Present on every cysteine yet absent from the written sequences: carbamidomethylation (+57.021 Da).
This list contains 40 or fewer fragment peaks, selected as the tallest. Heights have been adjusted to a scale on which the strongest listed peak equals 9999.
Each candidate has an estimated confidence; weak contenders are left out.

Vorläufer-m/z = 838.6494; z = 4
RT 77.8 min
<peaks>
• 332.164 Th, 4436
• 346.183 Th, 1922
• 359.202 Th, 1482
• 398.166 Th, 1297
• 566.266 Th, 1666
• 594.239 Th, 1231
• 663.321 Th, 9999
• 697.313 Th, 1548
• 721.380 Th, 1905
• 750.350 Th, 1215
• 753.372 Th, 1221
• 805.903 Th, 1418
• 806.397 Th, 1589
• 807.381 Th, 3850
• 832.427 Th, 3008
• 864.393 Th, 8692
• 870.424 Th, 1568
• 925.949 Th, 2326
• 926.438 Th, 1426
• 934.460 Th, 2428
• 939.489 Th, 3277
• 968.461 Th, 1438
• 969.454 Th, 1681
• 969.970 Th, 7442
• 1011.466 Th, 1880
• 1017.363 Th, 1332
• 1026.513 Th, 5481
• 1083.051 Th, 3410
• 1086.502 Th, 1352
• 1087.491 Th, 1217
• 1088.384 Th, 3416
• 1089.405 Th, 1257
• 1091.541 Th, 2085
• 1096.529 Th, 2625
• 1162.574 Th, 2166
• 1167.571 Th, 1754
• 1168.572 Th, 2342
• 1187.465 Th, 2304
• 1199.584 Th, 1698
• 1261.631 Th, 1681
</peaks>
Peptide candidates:
  AEADENEEEAVILAQEEEGVEKPAETHLSGK 0.90
Mods: none
Elemental formula: C140H223N37O58
Monoisotopic mass: 3350.5638 Da
Intensity explained: 28%
Protein match: DDRGK domain-containing protein 1 (DDRGK1, Q96HY6)
Observed mass: 3350.568 Da
Order taken from the database: A1-E9, A10-V11, E17-K22, P23-K31
Fragment ions: y9 at 939.489 | y15^2 at 805.903 | y16^2 +E at 870.424 | y17^2 +Q at 934.460 | y18^2 +A at 969.970 | y19^2 +L at 1026.513 | y20^2 +I at 1083.051 | b9 at 1017.363 | b11 +AV at 1187.465

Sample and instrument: Origin (species): Homo sapiens. Sample details: material: colon mucosal biopsy (sigmoid colon); clinical group: healthy; treatment: snap frozen; time: 0 min before stabilization; method: label-free nanoLC-MS/MS, Q Exactive Plus, positive HCD. Fragmentation = HCD.